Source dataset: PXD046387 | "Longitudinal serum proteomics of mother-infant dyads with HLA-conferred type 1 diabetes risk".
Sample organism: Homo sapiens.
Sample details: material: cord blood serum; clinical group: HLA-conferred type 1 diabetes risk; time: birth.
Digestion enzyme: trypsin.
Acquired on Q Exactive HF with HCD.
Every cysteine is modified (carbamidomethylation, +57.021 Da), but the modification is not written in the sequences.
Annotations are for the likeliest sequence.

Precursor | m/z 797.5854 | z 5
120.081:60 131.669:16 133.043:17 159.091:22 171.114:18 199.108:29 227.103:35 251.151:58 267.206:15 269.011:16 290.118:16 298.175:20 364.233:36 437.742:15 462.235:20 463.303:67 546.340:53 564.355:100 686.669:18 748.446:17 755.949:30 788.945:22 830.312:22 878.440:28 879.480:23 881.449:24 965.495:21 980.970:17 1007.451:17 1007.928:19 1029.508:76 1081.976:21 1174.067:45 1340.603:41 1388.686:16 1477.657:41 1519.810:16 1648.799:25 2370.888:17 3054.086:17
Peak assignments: y3 +WEK 462.24; y10 1340.60; y11 +H 1477.66; y16++ 980.97; y17++ +P 1029.51; y17+++ 686.67; y20++ +GMT 1174.07; b2 +HL 251.15; b3 +I 364.23; b4 +V 463.30; b5 +T 564.36; b7 +PS 748.45; b9 +GC 965.50; b5-H2O 546.34; internal-IG 171.11; internal-TP 199.11; internal-GMT 290.12; internal-VTP 298.18; Imm-C(cam) 133.04; Imm-W 159.09
Putative IDs:
  HLIVTPSGCGEQNMIGMTPTVIAVHYLDETEQWEK (90%)
Theoretical neutral mass: 3982.8903 Da | Error: +0.1 ppm | Explained intensity: 62% | Cleavages seen: 12 of 34 | Precursor neutral mass: 3982.891 Da | Order not shown by the fragments: H1-L2, P6-S7, G8-C9, G10-I15, G16-T18, T20-V24, Y26-Q32, W33-K35